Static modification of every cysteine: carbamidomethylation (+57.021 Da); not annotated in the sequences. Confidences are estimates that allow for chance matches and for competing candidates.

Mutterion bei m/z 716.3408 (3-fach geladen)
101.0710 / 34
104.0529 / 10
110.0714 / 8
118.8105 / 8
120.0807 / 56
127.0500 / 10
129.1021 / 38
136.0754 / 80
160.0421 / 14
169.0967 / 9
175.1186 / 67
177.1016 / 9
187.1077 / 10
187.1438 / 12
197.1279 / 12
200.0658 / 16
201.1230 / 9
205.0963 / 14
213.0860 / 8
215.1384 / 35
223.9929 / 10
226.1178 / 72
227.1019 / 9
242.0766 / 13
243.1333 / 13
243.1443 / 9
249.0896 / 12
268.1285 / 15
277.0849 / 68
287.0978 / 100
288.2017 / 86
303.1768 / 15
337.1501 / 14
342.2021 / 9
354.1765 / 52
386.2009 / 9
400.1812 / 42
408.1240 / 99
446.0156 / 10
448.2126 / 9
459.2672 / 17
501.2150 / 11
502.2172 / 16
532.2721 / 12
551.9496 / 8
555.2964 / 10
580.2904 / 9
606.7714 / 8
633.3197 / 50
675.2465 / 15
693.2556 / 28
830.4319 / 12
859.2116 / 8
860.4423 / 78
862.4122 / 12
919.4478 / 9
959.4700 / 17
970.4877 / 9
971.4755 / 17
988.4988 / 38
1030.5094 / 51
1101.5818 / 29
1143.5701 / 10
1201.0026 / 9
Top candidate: M[Oxidation]EMPSTPQQLQNLTEDIR (strong, 95%)
Modified residues: oxidation on M1
Calculated monoisotopic mass: 2146.0035 Da
Mass error: -1.3 ppm
Intensity explained: 45%
Backbone bonds with an ion: 10 of 17
Measured neutral mass: 2146.001 Da
Order taken from the database: M1-E2, P4-T6, P7-Q9, N12-L13, E15-D16
Explained peaks: immonium Q = 101.0710; immonium M = 104.0529; y1 = 175.1186; b2-CH4SO = 213.0860; a2 = 249.0896; b2 = 277.0849; y2 = 288.2017; internal PQQ = 354.1765; y3-NH3 = 386.2009; b3 = 408.1240; y4 = 532.2721; y5 = 633.3197; b6-H2O = 675.2465; b6 = 693.2556; y7 = 860.4423; y8-H2O = 970.4877; y8-NH3 = 971.4755; y8 = 988.4988; y9 = 1101.5818

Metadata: The sample under study is from Homo sapiens. Conditions of this sample: method: strong cation exchange fractionation; extract: strong cation exchange peptide fraction; fraction: SCX fraction 3. Protein cleavage by trypsin. Peptides were fragmented with HCD.